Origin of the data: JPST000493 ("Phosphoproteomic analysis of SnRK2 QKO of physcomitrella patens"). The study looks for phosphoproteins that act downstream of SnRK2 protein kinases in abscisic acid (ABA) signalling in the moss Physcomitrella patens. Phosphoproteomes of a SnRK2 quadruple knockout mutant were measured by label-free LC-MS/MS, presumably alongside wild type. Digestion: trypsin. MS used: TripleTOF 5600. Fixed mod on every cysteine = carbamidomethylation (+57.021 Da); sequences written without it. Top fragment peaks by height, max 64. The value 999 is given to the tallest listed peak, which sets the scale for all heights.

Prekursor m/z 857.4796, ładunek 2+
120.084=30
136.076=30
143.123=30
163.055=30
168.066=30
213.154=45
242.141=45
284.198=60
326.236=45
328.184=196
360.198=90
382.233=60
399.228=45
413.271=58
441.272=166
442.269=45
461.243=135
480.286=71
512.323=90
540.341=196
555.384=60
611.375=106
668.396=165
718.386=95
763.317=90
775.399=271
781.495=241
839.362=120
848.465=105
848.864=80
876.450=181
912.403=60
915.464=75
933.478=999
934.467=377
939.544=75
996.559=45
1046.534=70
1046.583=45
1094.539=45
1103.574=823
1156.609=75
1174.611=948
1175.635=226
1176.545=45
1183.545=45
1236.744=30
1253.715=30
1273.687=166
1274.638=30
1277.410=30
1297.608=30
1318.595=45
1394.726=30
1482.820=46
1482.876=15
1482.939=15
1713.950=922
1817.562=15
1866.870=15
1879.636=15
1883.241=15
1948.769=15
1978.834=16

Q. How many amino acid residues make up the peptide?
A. 19 residues in total.

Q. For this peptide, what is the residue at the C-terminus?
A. R, that is, arginine.

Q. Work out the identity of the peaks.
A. {"284.198": "internal-LVA", "328.184": "b3", "360.198": "y4", "441.272": "b4", "461.243": "y5", "540.341": "b5", "611.375": "b6", "668.396": "b7", "718.386": "y8", "775.399": "y9", "781.495": "b8", "848.465": "parent-H2O^2", "876.450": "y10", "915.464": "y11-H2O", "933.478": "y11", "939.544": "b10", "996.559": "b11", "1103.574": "y13", "1156.609": "y14-H2O", "1174.611": "y14", "1253.715": "b14", "1273.687": "y15", "1482.820": "b17", "1713.950": "parent"}

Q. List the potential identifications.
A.
1) VDILVAGIGTGGTVTGAGR (firm, 99%)

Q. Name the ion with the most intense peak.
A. m/z: 933.478 | Ion: y11 | Description: the last 11 residues (GTGGTVTGAGR), charge 1+

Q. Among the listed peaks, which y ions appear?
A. y4, y5, y8, y9, y10, y11, y13, y14 and y15.

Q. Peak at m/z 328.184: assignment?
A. At m/z 328.184 the ion is b3, which denotes the first 3 residues (VDI), charge 1+.